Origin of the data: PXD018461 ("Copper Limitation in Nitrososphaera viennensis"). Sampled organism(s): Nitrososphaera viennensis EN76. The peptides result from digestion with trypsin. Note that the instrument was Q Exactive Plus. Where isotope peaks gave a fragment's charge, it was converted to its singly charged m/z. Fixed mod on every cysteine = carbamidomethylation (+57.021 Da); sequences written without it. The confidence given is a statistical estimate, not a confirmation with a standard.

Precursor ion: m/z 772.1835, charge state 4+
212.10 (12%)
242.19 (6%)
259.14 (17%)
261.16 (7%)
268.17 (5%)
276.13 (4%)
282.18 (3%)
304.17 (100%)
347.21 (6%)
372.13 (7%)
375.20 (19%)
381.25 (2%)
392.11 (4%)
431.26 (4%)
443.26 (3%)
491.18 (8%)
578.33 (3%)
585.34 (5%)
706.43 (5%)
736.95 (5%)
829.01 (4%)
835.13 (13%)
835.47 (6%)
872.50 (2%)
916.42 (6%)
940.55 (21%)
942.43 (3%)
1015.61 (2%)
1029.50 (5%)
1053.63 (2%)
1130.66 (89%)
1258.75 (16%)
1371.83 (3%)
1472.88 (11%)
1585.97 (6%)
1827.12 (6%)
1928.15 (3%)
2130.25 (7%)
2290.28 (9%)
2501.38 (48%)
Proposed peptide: GFVAPLPNCTTTGLAITLKPVLDKFGINK
Reliability: 99%
Modifications: only the fixed ones; Molecular formula: C142H233N35O39S; Error: +0.1 ppm; Bonds covered: 17 of 28; Protein's organism: Nitrososphaera viennensis
Annotated peaks: b3+ 304.17; y10+ 1130.66; y23+ 2501.38; b4+ 375.20; y11+ 1258.75; int(PN) 212.10; y13+ 1472.88; y21+ 2290.28; y20+ 2130.25; y2+ 261.16; int(PNC) 372.13; int(LK) 242.19; y14+ 1585.97; a4+ 347.21; y17+ 1827.12; int(VAP) 268.17; y13++ 736.95; y6+ 706.43; b6+ 585.34; y15++ 829.01; y4+ 431.26; y5+ 578.33; int(APL) 282.18; y12+ 1371.83; y18+ 1928.15; int(VAPL) 381.25